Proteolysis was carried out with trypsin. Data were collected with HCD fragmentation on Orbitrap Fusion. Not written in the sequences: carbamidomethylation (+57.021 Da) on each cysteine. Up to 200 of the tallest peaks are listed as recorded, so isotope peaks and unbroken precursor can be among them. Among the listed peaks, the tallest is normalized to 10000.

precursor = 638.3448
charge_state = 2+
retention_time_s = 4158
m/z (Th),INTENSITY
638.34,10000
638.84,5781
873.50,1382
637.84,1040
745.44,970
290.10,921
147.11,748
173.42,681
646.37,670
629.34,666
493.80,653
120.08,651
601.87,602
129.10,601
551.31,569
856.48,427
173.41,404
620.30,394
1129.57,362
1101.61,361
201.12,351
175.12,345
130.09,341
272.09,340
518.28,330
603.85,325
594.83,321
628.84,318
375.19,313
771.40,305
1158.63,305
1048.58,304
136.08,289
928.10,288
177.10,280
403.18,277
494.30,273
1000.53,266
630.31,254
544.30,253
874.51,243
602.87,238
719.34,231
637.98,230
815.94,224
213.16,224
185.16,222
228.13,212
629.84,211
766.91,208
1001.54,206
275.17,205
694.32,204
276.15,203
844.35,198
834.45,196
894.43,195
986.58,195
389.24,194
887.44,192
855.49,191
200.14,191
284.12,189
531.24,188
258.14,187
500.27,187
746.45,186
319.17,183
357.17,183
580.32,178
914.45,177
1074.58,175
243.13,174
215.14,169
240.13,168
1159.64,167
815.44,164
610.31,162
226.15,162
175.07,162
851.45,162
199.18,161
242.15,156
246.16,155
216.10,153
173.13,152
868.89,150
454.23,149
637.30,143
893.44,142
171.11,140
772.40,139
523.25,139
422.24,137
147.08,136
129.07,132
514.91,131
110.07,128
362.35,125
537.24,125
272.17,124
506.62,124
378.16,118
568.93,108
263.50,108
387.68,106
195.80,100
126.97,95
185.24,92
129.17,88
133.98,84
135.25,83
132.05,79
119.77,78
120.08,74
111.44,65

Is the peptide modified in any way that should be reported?
No, nothing to report.

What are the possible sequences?
SSDIQVKELEK (almost certain, 99%)

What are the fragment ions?
p²⁺	638.34
p²⁺ isotope	638.84
y7	873.50
y6	745.44
b3	290.10
y1	147.11
y5	646.37
p-H2O²⁺	629.34
y8²⁺	493.80
y1-H2O	129.10
y9²⁺	551.31
y7-NH3	856.48
b10	1129.57
y9	1101.61
y1-NH3	130.09
b3-H2O	272.09
y4	518.28
y10²⁺	594.83
a4	375.19
b4	403.18
y8²⁺ isotope	494.30
b9	1000.53
b6	630.31
y7 isotope	874.51
int(QV)	228.13
p-H2O²⁺ isotope	629.84
b9 isotope	1001.54
y2	276.15
y8	986.58
y3	389.24
b8	887.44
y7-H2O	855.49
int(QV-CO)	200.14
b5	531.24
y2-H2O	258.14
y4-H2O	500.27
y6 isotope	746.45
int(DIQ)	357.17
int(EL)	243.13
int(EL-CO)	215.14
b2	175.07
int(IQ)	242.15
a2	147.08

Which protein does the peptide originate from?
Stathmin (STMN1, P16949), residues 3 to 13.